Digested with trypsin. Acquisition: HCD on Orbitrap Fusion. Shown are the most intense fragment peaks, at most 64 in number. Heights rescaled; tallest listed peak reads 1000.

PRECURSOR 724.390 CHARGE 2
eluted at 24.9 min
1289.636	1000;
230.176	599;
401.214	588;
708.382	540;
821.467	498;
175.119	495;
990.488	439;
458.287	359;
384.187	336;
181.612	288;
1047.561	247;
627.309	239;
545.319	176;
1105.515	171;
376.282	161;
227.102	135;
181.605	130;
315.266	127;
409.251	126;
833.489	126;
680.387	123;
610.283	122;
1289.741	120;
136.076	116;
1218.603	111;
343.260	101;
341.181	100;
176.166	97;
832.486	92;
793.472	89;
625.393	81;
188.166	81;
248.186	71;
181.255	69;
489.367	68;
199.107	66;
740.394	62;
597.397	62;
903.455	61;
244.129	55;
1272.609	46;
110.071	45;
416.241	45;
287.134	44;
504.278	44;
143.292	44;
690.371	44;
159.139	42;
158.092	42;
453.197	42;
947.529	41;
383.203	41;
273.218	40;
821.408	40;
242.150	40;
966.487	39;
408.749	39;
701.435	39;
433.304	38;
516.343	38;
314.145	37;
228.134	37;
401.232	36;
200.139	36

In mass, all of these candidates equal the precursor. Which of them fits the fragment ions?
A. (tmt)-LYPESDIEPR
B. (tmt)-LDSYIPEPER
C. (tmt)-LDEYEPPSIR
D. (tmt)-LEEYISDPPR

Answer: B

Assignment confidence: 99%
Matched peaks:
- 175.12: y1
- 401.21: y3
- 627.31: y5
- 740.39: y6
- 903.46: y7
- 990.49: y8
- 1105.52: y9
- 458.29: b2
- 545.32: b3
- 708.38: b4
- 821.47: b5
- 1047.56: b7
- 158.09: y1-NH3
- 287.13: y2-NH3
- 383.20: y3-H2O
- 384.19: y3-NH3
- 610.28: y5-NH3
- 690.37: b4-H2O
- 199.11: int. PE-CO
- 227.10: int. PE
- 453.20: int. PEPE
- 136.08: imm Y